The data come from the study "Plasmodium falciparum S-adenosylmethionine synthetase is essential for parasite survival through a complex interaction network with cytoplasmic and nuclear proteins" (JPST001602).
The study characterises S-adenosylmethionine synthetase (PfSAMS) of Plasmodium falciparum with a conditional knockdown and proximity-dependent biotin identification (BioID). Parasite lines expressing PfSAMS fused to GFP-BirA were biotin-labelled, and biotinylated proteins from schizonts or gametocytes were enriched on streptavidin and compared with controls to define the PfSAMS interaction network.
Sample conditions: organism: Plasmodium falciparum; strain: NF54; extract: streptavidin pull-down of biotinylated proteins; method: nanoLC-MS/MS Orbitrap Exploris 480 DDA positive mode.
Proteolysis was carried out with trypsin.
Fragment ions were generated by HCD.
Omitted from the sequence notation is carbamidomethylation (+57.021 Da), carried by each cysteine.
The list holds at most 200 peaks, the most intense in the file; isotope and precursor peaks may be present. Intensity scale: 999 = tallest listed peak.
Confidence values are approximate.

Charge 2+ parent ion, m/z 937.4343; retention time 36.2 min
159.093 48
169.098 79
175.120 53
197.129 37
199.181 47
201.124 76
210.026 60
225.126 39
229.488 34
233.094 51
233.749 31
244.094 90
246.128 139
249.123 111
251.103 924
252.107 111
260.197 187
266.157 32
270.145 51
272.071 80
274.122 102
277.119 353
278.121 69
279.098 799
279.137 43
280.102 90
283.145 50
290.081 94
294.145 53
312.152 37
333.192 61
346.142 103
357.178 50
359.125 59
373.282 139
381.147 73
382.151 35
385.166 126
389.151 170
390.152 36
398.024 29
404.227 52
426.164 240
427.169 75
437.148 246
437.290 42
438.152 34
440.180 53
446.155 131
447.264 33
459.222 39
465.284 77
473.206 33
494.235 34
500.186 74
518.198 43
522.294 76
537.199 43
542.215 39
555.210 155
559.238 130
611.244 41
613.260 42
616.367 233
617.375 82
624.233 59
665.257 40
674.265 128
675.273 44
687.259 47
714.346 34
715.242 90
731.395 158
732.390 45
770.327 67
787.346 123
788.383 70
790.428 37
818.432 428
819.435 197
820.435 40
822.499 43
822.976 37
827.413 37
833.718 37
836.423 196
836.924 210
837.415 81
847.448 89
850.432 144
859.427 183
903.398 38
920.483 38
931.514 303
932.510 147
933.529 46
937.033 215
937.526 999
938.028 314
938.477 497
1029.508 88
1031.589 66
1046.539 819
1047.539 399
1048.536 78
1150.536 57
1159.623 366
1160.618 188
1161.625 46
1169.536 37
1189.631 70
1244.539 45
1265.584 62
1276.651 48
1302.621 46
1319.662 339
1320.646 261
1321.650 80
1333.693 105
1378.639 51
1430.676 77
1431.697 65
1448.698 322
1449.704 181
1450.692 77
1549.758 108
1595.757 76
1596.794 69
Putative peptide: DYFECIDLSDNEIIK - 99%
Calculated monoisotopic mass: 1872.8451 Da; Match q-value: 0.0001; Precursor neutral mass: 1872.854 Da
Annotated peaks: 201.124 -> int(LS); 244.094 -> int(NE); 246.128 -> int(CI-CO); 249.123 -> int(FE-CO); 251.103 -> a2; 252.107 -> a2 isotope; 260.197 -> y2; 272.071 -> int(EC-H2O); 274.122 -> int(CI); 277.119 -> int(FE); 278.121 -> int(FE) isotope; 279.098 -> b2; 280.102 -> b2 isotope; 290.081 -> int(EC); 357.178 -> int(NEI); 373.282 -> y3; 389.151 -> int(CID); 390.152 -> int(CID) isotope; 426.164 -> b3; 427.169 -> b3 isotope; 437.148 -> int(FEC); 438.152 -> int(FEC) isotope; 440.180 -> int(YFE); 446.155 -> int(SDNE); 537.199 -> b4-H2O; 555.210 -> b4; 616.367 -> y5; 617.375 -> y5 isotope; 715.242 -> b5; 731.395 -> y6; 818.432 -> y7; 819.435 -> y7 isotope; 820.435 -> y7 2nd isotope; 931.514 -> y8; 932.510 -> y8 isotope; 1029.508 -> y9-NH3; 1046.539 -> y9; 1047.539 -> y9 isotope; 1048.536 -> y9 2nd isotope; 1159.623 -> y10; 1160.618 -> y10 isotope; 1161.625 -> y10 2nd isotope; 1302.621 -> y11-NH3; 1319.662 -> y11; 1430.676 -> y12-H2O; 1448.698 -> y12; 1449.704 -> y12 isotope; 1595.757 -> y13